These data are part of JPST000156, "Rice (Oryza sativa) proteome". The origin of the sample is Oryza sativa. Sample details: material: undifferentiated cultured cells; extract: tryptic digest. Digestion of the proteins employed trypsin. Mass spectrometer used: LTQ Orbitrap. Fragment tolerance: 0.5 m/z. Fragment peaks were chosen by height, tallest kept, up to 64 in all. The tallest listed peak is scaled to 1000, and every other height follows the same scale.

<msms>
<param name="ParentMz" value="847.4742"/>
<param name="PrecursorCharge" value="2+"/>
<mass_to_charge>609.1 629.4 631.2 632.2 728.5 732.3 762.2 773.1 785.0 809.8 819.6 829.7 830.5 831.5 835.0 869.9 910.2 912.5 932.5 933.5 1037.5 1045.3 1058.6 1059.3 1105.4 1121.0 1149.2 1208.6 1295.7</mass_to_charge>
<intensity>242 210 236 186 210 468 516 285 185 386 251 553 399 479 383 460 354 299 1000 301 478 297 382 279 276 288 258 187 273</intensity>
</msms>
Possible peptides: {"DLVASYITPVDLFLK": 0.90}
Chemical formula: C81H128N16O23
Calculated monoisotopic mass: 1692.9338 Da
Bond coverage: 6 of 14
Order taken from the database: D1-A4, P9-V10, D11-K15
Matched peaks: b6-H2O 631.2, b7 762.2, y7 831.5, y8 932.5, y8 iso1 933.5, y9 1045.3, b10 1059.3, y10 1208.6, y11 1295.7